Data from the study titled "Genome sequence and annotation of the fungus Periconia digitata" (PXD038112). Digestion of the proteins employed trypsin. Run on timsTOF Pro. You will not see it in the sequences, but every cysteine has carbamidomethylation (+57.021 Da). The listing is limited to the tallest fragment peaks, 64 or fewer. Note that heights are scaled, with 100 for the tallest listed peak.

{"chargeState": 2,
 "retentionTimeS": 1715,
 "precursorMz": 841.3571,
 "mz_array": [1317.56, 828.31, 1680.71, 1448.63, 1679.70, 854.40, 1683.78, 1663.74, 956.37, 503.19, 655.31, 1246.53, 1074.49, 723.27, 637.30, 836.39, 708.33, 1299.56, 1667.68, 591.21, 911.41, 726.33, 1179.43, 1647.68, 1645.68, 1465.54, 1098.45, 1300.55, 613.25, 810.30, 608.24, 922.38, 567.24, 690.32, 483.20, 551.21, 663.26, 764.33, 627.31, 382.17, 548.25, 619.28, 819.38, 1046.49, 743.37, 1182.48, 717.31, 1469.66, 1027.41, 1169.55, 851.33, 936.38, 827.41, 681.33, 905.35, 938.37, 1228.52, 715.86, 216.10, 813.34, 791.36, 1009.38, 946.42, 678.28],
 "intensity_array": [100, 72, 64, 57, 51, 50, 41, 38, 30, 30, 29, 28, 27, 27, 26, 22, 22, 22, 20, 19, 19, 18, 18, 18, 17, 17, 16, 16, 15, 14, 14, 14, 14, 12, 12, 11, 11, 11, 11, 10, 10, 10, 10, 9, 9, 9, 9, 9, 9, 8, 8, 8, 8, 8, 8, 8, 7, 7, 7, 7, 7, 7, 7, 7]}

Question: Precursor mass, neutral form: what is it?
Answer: Subtract 1.00728 from the m/z and multiply the result by 2: 1680.700 Da.

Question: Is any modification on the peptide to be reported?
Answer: Nope.

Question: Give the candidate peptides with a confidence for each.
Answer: YFATTAAQGYGDAMQS
Assignment confidence: near certain

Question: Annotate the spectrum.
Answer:
551.21,y5
608.24,y6
828.31,y8
956.37,y9
1027.41,y10
1098.45,y11
1300.55,y13
655.31,b6
726.33,b7
854.40,b8
911.41,b9
1074.49,b10
1246.53,b12
1317.56,b13
1448.63,b14
216.10,y2-H2O
591.21,y6-NH3
810.30,y8-H2O
938.37,y9-H2O
1182.48,y12-NH3
637.30,b6-H2O
708.33,b7-H2O
836.39,b8-H2O
1228.52,b12-H2O
1299.56,b13-H2O
627.31,a6
1046.49,a10